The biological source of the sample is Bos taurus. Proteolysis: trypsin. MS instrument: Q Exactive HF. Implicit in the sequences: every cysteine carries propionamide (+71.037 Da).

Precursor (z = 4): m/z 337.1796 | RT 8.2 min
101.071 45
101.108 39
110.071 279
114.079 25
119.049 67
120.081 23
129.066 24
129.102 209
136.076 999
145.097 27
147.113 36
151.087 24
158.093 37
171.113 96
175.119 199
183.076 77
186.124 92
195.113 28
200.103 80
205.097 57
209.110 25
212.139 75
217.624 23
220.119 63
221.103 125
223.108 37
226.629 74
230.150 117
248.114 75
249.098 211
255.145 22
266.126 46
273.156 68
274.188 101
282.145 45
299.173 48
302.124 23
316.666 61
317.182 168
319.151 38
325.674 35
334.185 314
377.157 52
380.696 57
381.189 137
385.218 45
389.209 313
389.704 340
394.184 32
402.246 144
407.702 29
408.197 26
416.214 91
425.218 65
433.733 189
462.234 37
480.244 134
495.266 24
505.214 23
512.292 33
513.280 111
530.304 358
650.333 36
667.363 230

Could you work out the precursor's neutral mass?
1344.689 Da, i.e. (m/z − 1.00728) × 4.

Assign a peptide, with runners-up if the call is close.
KTSYAQHQQVR
Estimated confidence: firm

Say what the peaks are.
175.12 -> y1; 274.19 -> y2; 402.25 -> y3; 530.30 -> y4; 667.36 -> y5; 334.19 -> y5++; 433.73 -> y7++; 230.15 -> b2; 317.18 -> b3; 480.24 -> b4; 158.09 -> y1-NH3; 385.22 -> y3-NH3; 512.29 -> y4-H2O; 513.28 -> y4-NH3; 650.33 -> y5-NH3; 325.67 -> y5-NH3++; 389.70 -> y6-NH3++; 425.22 -> y7-NH3++; 212.14 -> b2-H2O; 299.17 -> b3-H2O; 462.23 -> b4-H2O; 101.11 -> a1; 200.10 -> int. AQ; 266.13 -> int. QH; 394.18 -> int. QHQ; 101.07 -> Q immonium; 110.07 -> H immonium; 136.08 -> Y immonium

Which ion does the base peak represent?
The peak at m/z 136.076 is Y immonium: the immonium ion of tyrosine.

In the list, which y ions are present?
y1, y2, y3, y4, y5 and y7.

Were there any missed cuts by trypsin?
Cleavage was missed after K1, for a total of 1.